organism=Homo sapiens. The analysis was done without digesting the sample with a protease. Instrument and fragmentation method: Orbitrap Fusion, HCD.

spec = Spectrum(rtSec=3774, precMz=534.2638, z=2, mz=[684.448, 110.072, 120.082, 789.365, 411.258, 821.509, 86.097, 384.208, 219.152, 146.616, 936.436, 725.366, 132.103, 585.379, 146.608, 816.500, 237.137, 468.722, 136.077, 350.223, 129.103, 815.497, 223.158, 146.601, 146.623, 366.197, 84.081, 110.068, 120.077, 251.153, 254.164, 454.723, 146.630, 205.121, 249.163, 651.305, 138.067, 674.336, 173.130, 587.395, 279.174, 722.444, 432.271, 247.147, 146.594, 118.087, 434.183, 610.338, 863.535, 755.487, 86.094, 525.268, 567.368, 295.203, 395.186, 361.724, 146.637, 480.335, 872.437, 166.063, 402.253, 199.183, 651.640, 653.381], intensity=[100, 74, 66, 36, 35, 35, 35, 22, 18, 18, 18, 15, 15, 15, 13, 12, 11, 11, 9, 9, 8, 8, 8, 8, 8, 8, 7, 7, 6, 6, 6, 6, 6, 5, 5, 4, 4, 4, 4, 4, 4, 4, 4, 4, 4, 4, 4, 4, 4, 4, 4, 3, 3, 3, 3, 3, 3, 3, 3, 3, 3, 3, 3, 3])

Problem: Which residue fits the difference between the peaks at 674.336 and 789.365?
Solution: gap=115.029; residue=aspartate (D); residue mass=115.027

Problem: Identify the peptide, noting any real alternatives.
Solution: M[Oxidation]LRAADDFL
Reliability: very likely
Alternatives: none

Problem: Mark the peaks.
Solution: y(1) at 132.103 | y(2) at 279.174 | y(6) at 651.305 | b(6) at 674.336 | b(7) at 789.365 | b(7)^2 at 395.186 | b(8) at 936.436 | b(8)^2 at 468.722 | b(6)-CH4SO at 610.338 | b(7)-CH4SO at 725.366 | b(8)-CH4SO at 872.437 | precursor-H2O^2 at 525.268 | L/I immonium at 86.097 | F immonium at 120.082
Probable co-eluting peptide: FVHPRLLSV [z=2] - y(1) at 118.087 | y(2) at 205.121 | b(2) at 247.147 | b(3) at 384.208 | y(5) at 587.395 | y(6) at 684.448 | y(7) at 821.509 | b(7) at 863.535